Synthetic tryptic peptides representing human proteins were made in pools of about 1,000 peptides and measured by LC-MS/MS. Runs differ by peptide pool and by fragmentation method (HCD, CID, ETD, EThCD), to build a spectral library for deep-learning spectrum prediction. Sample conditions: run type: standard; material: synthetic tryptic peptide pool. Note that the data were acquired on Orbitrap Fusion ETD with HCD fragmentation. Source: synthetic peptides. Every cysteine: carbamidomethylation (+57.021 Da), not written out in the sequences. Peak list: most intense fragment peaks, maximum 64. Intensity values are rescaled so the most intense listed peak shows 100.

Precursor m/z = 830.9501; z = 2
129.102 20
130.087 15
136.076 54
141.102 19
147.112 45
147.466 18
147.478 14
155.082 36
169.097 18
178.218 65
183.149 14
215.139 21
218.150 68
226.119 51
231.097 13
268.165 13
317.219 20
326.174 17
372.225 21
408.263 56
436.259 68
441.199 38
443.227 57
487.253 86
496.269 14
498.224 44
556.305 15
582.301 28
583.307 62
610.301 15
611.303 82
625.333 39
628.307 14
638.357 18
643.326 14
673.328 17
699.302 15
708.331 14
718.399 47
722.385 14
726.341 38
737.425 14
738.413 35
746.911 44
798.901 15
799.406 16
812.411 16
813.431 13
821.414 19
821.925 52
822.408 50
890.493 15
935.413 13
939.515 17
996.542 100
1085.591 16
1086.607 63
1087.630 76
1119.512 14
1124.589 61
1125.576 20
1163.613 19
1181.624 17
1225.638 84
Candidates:
1. PAGPITQGTTVSAYVAK - 99%
Precursor mass error: +1.5 ppm
Matched intensity: 49%
Bonds covered: 12 of 16
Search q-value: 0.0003
Precursor neutral mass: 1659.886 Da
Termini: one end was not made by the enzyme
Matched peaks: y_1-H2O at 129.102, y_1-NH3 at 130.087, imm. Y at 136.076, a_2 at 141.102, y_1 at 147.112, int GP at 155.082, b_2 at 169.097, int IT at 215.139, y_2 at 218.150, b_3 at 226.119, int GPI at 268.165, y_3 at 317.219, a_5 at 408.263, b_5 at 436.259, y_6 at 638.357, y_14^2 at 718.399, b_8 at 722.385, y_7 at 737.425, y_15-NH3^2 at 738.413, y_15^2 at 746.911, parent-H2O^2 at 821.925, y_9 at 939.515, y_10 at 996.542, y_11 at 1124.589, y_11+i at 1125.576, b_13-H2O at 1163.613, b_13 at 1181.624, y_12 at 1225.638